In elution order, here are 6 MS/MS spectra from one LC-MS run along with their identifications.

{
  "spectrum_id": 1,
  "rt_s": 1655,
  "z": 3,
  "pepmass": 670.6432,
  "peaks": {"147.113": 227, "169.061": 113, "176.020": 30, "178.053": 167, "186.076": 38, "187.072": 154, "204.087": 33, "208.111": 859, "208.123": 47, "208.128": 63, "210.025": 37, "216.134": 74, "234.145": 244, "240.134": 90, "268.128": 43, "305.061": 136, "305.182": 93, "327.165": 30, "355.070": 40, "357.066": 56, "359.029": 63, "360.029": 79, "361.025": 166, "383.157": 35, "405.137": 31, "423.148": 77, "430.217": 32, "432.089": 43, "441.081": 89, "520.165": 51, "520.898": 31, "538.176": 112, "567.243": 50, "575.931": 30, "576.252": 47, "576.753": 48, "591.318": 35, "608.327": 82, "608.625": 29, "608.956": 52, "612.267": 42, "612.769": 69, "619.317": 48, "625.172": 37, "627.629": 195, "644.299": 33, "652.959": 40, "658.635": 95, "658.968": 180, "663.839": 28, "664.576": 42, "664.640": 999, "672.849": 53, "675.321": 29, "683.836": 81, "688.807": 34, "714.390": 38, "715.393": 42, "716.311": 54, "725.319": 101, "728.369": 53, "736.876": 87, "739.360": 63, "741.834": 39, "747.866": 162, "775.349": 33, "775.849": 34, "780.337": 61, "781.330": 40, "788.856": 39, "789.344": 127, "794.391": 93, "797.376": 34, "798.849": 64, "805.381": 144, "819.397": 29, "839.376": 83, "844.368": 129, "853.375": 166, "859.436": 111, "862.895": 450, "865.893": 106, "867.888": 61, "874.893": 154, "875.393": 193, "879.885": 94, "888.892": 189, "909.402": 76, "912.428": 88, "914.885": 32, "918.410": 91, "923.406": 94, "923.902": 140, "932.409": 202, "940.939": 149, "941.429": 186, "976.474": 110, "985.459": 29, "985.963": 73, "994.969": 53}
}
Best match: EGVDDQESLRPSNQQASK and a sodium ion in place of a proton (+21.982 Da), position not fixed by the fragments [high]
From protein: Secretogranin-1 (Chgb, P16014)
Peak annotations: 147.113 y1, 169.061 b2-H2O, 187.072 b2, 216.134 y2-H2O, 234.145 y2, 268.128 b3-H2O, 305.182 y3, 405.137 b4-H2O, 423.148 b4, 430.217 y8++, 520.165 b5-H2O, 538.176 b5, 567.243 b10-H2O++, 576.252 b10++, 576.753 b10++ iso1, 608.327 y11++, 608.625 y16+++, 608.956 y16+++ iso1, 627.629 y17+++, 663.839 y12-H2O++, 664.640 parent-H2O+++, 672.849 y12++, 716.311 b13-H2O++, 725.319 b13++, 728.369 y13-NH3++, 736.876 y13++, 780.337 b14-H2O++, 789.344 b14++, 794.391 y14++, 844.368 b15-H2O++, 853.375 b15++, 859.436 y8, 862.895 y15++, 879.885 b16-H2O++, 888.892 b16++, 912.428 y16++, 923.406 b17-H2O++, 923.902 b17-NH3++, 932.409 b17++, 940.939 y17++

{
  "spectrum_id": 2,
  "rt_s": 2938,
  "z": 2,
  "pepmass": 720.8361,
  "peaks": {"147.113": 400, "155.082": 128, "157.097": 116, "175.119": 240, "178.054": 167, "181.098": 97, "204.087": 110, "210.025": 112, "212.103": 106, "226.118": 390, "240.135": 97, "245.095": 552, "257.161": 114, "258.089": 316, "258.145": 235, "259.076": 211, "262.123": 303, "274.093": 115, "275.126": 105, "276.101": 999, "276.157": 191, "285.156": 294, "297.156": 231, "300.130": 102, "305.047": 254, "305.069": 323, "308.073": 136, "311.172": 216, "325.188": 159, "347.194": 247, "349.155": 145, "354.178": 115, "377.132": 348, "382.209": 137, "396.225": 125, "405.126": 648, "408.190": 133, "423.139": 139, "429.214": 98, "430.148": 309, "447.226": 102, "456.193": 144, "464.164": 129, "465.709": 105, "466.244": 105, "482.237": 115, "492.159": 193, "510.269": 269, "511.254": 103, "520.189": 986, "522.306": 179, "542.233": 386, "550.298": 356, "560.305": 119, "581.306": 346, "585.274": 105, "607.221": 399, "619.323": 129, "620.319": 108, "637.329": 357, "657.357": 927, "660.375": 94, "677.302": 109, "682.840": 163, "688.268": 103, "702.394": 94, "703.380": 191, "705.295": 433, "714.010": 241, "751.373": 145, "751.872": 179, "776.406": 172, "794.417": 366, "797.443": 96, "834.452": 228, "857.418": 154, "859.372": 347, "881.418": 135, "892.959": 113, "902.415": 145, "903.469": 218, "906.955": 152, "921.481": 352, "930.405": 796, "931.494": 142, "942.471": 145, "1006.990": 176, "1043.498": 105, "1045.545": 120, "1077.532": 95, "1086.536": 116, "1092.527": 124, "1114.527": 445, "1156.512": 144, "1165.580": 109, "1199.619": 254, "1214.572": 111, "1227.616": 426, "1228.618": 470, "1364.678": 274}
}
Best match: VGQPGAAGPVSPM(+15.99)C(+57.02)P [very high]
Formula: C60H97N17O20S2; Matched intensity: 31%; From protein: Alpha-2-HS-glycoprotein (Ahsg, P29699); Order not fixed by the main ion series: V1-G2, G5-A6, G8-V10, C14-P15
Peak annotations: 157.097 b2, 226.118 internal PGA, 257.161 a3, 258.089 y2-H2O, 276.101 y2, 285.156 b3, 297.156 internal PGAA, 325.188 internal AGPV, 354.178 internal QPGA, 382.209 b4, 405.126 y3-H2O, 423.139 y3, 456.193 y4-CH4SO, 492.159 internal SPM(+15.99)C(+57.02), 510.269 b6, 520.189 y4, 581.306 b7, 607.221 y5, 620.319 b8-H2O, 834.452 b10, 903.469 b11-H2O, 921.481 b11, 1156.512 y12, 1165.580 b13

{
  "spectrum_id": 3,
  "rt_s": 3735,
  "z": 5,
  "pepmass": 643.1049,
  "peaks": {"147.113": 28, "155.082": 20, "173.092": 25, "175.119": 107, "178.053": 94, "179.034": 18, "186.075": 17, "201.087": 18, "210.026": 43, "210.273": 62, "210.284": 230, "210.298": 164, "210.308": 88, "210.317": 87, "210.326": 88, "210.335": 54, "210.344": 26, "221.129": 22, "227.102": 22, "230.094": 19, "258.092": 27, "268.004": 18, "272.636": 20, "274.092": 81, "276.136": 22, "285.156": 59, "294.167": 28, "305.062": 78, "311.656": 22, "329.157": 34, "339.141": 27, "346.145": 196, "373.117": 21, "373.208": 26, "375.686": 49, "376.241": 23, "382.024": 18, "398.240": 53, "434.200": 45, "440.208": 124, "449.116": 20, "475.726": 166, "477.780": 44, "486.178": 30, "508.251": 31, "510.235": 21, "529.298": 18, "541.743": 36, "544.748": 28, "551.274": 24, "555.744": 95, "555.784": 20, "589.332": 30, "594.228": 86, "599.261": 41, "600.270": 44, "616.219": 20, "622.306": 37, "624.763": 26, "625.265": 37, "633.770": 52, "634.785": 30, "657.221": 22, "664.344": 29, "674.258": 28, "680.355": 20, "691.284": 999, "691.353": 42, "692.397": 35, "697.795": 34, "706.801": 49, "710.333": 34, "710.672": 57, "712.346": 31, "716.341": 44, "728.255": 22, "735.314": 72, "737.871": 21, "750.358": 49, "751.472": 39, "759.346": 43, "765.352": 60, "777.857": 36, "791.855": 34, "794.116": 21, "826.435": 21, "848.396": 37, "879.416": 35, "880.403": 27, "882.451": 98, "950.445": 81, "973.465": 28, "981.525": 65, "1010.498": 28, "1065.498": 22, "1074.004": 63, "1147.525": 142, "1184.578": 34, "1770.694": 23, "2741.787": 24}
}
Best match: RHQEAQEAC(+57.02)SSQGLILHGSGM(+15.99)LLPC(+57.02)GSDR selected as M+1 [very high]
Formula: C129H212N44O46S3; Matched intensity: 52%; From protein: Amyloid beta precursor like protein 1 (Aplp1, Q03157); Order not fixed by the main ion series: R1-H2, Q3-E4, S11-Q12, L16-H17, G18-G20, G26-D28
Peak annotations: 173.092 internal EA-CO, 175.119 y1, 201.087 internal EA, 230.094 internal PC(+57.02)-CO, 258.092 internal PC(+57.02), 276.136 b4++, 294.167 b2, 311.656 b5++, 339.141 internal HGSG, 346.145 y6++, 375.686 b6++, 434.200 y4, 440.208 b7++, 475.726 b8++, 551.274 b4, 555.744 b9++, 594.228 y5, 599.261 b10++, 622.306 b5, 633.770 b11-H2O++, 674.258 y6-NH3, 691.284 y6, 697.795 b12-H2O++, 706.801 b12++, 716.341 b20+++, 735.314 b13++, 750.358 b6, 765.352 b21+++, 791.855 b14++, 848.396 b15++, 950.445 b8, 973.465 b17++, 1065.498 b20-NH3++, 1074.004 b20++, 1147.525 b21++

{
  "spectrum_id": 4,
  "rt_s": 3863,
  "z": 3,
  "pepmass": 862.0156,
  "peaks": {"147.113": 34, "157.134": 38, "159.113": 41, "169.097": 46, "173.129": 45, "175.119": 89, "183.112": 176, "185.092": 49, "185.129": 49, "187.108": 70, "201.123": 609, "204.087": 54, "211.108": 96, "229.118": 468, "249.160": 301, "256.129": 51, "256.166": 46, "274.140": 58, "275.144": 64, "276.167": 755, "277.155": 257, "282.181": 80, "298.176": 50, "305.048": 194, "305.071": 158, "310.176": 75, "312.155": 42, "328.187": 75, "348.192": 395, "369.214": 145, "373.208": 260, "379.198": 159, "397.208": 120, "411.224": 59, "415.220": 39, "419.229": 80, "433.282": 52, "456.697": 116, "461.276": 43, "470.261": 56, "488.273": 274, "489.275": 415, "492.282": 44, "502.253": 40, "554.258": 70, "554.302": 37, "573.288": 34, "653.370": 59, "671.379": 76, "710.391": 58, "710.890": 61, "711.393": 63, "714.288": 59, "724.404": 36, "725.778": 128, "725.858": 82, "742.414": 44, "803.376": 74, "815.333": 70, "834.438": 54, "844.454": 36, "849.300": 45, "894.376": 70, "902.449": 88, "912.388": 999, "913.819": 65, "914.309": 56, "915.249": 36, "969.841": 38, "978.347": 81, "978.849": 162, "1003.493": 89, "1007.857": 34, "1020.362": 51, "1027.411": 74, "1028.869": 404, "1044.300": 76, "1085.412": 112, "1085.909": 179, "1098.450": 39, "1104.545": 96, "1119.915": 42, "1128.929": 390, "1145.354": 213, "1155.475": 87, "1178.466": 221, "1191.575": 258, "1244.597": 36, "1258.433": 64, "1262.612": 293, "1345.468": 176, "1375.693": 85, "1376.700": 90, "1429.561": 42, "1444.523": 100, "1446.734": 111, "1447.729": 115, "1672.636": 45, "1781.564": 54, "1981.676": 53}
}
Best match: EVVSLTEEC(+57.02)C(+57.02)AEGADPTC(+57.02)YDTR and a sodium ion in place of a proton (+21.982 Da), position not fixed by the fragments [high]
From protein: Vitamin D-binding protein (Gc, P21614)
Peak annotations: 159.113 internal VS-CO, 169.097 internal VS-H2O, 175.119 y1, 187.108 internal VS, 201.123 a2, 211.108 b2-H2O, 229.118 b2, 276.167 y2, 310.176 b3-H2O, 328.187 b3, 397.208 b4-H2O, 415.220 b4, 456.697 y7++, 554.258 y4, 714.288 y5, 815.333 y6, 849.300 y14++, 894.376 y7-H2O, 912.388 y7, 913.819 y15++, 969.841 y16-NH3++, 978.347 y16++, 978.849 y16++ iso1, 1020.362 y17-NH3++, 1027.411 y8, 1028.869 y17++, 1085.412 y18++, 1085.909 y18++ iso1, 1098.450 y9, 1119.915 y19-H2O++, 1128.929 y19++, 1155.475 y10, 1178.466 y20++, 1429.561 b12, 1672.636 b15

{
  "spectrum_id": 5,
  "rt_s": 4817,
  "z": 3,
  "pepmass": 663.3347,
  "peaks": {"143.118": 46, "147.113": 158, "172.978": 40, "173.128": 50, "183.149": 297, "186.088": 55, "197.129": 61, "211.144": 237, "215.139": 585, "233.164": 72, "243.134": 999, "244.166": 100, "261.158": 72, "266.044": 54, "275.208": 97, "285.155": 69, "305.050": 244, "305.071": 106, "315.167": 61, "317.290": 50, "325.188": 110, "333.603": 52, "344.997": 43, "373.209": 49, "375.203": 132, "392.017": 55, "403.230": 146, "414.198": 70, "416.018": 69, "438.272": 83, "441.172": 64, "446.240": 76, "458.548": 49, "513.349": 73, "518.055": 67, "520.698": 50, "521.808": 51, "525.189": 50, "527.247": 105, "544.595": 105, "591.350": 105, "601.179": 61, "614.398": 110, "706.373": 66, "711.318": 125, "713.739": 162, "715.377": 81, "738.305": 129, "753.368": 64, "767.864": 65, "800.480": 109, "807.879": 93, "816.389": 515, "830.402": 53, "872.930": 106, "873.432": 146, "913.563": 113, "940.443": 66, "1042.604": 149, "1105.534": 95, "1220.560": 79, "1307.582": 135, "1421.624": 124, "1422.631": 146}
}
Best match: LEIPLNSDFQDNYYKK selected as M+1 [very high]
Formula: C91H135N21O29; Matched intensity: 59%; From protein: Macrophage colony-stimulating factor 1 receptor (Csf1r, P09581); Order not fixed by the main ion series: L1-E2, F9-Q10, N12-Y13
Peak annotations: 147.113 y1, 183.149 internal IP-CO, 211.144 internal IP, 215.139 a2, 243.134 b2, 275.208 y2, 315.167 internal LNS, 325.188 internal PLN, 438.272 y3, 527.247 internal PLNSD, 544.595 y13+++, 711.318 y11++, 715.377 y5, 767.864 y12++, 807.879 y13-NH3++, 816.389 y13++, 830.402 y6, 872.930 y14++, 873.432 y14++ iso1, 940.443 y7-H2O, 1105.534 y8, 1220.560 y9, 1307.582 y10, 1421.624 y11, 1422.631 y11 iso1

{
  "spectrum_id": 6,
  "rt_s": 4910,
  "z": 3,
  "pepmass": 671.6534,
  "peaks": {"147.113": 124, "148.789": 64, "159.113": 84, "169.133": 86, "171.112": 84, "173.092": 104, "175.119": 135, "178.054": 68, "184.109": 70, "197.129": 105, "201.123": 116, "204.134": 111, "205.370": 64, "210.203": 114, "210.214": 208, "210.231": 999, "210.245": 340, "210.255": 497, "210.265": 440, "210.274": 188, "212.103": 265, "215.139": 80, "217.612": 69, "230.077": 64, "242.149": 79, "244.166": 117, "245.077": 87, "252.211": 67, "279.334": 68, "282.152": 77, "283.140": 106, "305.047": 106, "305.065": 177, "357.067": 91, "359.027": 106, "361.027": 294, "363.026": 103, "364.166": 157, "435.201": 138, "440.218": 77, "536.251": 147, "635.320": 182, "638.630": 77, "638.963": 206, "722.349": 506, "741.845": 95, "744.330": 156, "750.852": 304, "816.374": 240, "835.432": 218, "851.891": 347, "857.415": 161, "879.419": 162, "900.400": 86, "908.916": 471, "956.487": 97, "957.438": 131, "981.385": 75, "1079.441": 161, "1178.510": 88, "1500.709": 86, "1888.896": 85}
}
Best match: VPNAMSVNDEVLSVTAC(+57.02)GK + a sodium ion in place of a proton (+21.982 Da) (site open) [high]
From protein: Murinoglobulin-1 (Mug1, P28665)
Peak annotations: 147.113 y1, 169.133 a2, 197.129 b2, 204.134 y2, 283.140 internal PNA, 364.166 y3, 435.201 y4, 536.251 y5, 635.320 y6, 638.630 y18+++, 722.349 y7, 741.845 y14-H2O++, 750.852 y14++, 816.374 y15++, 835.432 y8, 851.891 y16++, 900.400 y17-NH3++, 908.916 y17++, 957.438 y18++, 1079.441 b10, 1178.510 b11, 1500.709 y14

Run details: The sample derives from Mus musculus. Sample details: material: cerebrospinal fluid. The proteins underwent trypsin digestion. Peptides were fragmented with HCD and the spectra were recorded on Q Exactive HF.